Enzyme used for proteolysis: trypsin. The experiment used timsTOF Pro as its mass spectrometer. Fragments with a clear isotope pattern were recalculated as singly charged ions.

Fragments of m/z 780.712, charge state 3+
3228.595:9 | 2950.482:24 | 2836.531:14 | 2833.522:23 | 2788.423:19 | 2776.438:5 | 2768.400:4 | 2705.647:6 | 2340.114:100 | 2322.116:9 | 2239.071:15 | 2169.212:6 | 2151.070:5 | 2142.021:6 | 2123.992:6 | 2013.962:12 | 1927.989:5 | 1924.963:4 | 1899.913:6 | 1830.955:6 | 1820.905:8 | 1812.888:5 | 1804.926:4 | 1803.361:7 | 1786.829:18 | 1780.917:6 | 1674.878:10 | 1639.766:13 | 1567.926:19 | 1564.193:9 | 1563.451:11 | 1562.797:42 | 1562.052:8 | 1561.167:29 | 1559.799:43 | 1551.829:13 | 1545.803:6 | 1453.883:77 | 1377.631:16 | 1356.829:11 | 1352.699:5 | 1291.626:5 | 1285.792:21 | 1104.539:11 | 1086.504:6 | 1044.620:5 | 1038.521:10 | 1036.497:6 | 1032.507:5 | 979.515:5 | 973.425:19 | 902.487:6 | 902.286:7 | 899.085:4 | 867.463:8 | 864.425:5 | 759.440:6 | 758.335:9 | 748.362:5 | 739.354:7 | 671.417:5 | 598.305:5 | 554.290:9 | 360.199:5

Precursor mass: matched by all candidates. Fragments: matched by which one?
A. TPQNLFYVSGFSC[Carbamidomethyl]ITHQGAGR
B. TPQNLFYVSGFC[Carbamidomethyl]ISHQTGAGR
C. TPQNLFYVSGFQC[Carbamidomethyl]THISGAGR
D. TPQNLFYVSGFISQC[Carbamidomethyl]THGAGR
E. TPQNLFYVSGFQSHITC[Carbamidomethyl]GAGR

Chosen: D (TPQNLFYVSGFISQC[Carbamidomethyl]THGAGR). The matched b and y ions number 11 for A, 11 for B, 11 for C, 14 for D and 12 for E.

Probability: 0.99
Labelled peaks:
y4: 360.199
b5: 554.290
y6: 598.305
y7: 758.335
b7: 864.425
y9: 973.425
b9-H2O: 1032.507
y10: 1086.504
y13: 1377.631
y15: 1639.766
y16: 1786.829
y17: 1899.913
y18: 2013.962
y19-H2O: 2123.992
y19: 2142.021
y20: 2239.071
precursor: 2340.114